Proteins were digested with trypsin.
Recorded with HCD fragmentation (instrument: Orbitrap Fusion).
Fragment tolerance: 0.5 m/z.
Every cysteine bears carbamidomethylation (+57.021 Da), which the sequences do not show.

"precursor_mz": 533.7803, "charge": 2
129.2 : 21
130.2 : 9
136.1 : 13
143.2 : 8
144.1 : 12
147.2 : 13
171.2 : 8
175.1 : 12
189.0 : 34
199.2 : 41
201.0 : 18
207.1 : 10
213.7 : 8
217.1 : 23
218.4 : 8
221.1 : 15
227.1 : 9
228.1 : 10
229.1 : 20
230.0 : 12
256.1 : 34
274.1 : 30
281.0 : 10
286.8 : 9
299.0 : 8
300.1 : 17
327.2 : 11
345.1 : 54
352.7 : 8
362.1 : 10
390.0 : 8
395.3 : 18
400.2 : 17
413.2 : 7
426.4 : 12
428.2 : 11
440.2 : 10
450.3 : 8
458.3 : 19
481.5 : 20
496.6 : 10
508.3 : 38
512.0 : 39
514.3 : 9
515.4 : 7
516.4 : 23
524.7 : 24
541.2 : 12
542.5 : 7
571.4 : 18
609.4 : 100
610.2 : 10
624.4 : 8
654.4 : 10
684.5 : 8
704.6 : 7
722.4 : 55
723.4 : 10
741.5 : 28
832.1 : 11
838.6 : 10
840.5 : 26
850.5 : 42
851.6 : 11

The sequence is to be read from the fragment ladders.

With m/z 533.7803 and charge 2+, the precursor has a neutral mass of 1065.546 Da.

Start at 19.018 (water plus a proton) and follow the y series from the C-terminus:
y1 175.1: +156.1 = R
y3 395.3: +220.2 = tentatively G + Y, order unknown
y4 508.3: +113.0 = L/I
y5 609.4: +101.1 = T
y6 722.4: +113.0 = L/I
y ion 850.5: +128.1 = tentatively K/Q, or A + G, order unknown
Step from the last y ion to MH+: 216.1 = tentatively D + T, or E + S, order unknown

b fragments, read from the N-terminus, starting with one proton (1.007):
b2 217.1: +216.1 = tentatively D + T, or E + S, order unknown
b3 274.1: +57.0 = G
b4 345.1: +71.0 = A
b5 458.3: +113.2 = L/I

What the steps support is (216.1 Da)GALTL(220.2 Da)R; they leave the rest open. I and L are not distinguished.

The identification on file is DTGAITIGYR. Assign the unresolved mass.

216.1: DT, 216.075 by calculation
220.2: GY, 220.085 by calculation
Whole peptide: calculated 1065.545 Da, measured 1065.546.

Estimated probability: 99%
Fragment annotation: 609.4 -> y5; 722.4 -> y6; 345.1 -> b4; 850.5 -> y8; 508.3 -> y4; 189.0 -> a2; 256.1 -> b3-18; 274.1 -> b3; 524.7 -> p-18^2; 217.1 -> b2; 458.3 -> b5; 395.3 -> y3; 136.1 -> imm(Y); 175.1 -> y1; 541.2 -> b6-18; 327.2 -> b4-18; 851.6 -> y8+i; 440.2 -> b5-18; 654.4 -> b7-18; 610.2 -> y5+i; 723.4 -> y6+i; 352.7 -> y6-18^2